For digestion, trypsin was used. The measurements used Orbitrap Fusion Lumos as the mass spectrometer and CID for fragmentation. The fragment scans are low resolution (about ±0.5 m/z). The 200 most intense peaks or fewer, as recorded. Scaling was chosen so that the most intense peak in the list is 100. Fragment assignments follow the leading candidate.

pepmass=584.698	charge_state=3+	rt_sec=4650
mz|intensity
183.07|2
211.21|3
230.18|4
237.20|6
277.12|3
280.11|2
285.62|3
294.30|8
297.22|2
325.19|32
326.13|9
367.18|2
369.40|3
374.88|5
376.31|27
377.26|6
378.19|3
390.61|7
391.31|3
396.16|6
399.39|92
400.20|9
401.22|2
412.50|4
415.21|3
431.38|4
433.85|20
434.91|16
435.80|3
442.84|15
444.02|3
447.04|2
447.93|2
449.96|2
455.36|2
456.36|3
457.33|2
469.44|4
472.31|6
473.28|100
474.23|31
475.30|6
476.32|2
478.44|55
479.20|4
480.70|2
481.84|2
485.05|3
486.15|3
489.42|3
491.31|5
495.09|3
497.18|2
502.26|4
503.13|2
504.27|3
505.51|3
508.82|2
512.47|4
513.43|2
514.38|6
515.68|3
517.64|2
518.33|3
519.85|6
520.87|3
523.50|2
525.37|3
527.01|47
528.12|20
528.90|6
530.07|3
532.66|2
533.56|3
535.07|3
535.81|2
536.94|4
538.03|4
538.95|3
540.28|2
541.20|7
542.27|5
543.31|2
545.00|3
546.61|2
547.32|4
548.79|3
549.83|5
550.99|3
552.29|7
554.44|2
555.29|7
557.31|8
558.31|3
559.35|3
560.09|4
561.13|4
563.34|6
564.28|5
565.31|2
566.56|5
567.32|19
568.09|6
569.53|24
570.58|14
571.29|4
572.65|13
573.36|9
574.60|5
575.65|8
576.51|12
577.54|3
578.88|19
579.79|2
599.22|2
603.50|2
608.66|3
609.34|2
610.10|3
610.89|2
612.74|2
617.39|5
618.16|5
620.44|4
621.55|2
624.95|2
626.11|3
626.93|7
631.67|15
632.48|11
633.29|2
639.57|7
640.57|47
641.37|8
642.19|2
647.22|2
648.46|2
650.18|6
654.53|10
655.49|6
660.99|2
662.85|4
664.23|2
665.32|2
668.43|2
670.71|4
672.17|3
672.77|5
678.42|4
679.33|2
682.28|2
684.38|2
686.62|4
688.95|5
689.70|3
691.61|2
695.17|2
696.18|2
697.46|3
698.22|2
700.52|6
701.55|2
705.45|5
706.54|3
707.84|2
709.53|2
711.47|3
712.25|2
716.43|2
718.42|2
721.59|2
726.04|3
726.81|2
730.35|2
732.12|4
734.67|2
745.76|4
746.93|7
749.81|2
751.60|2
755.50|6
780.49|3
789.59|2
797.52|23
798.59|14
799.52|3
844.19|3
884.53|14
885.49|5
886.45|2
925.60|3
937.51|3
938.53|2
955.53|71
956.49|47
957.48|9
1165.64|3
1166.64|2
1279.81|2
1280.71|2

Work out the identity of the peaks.
376.31 [y1], 473.28 [y2], 700.52 [y4], 797.52 [y5], 399.39 [y5++], 654.53 [b4], 755.50 [b5], 884.53 [b6], 442.84 [b6++], 955.53 [b7], 478.44 [b7++], 527.01 [b8++], 1165.64 [b9], 1279.81 [b10], 640.57 [b10++], 433.85 [b6-H2O++], 631.67 [b10-H2O++], 578.88 [p-H2O+++], 377.26 [y1 iso1], 474.23 [y2 iso1], 701.55 [y4 iso1], 798.59 [y5 iso1], 885.49 [b6 iso1], 956.49 [b7 iso1], 1166.64 [b9 iso1], 1280.71 [b10 iso1]

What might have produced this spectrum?
(tmt)-PTLLTEAPLNPK(tmt)
Match confidence: 99%

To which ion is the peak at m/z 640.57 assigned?
The ion observed at m/z 640.57 is b10++. It represents the first 10 residues (PTLLTEAPLN), charge 2+.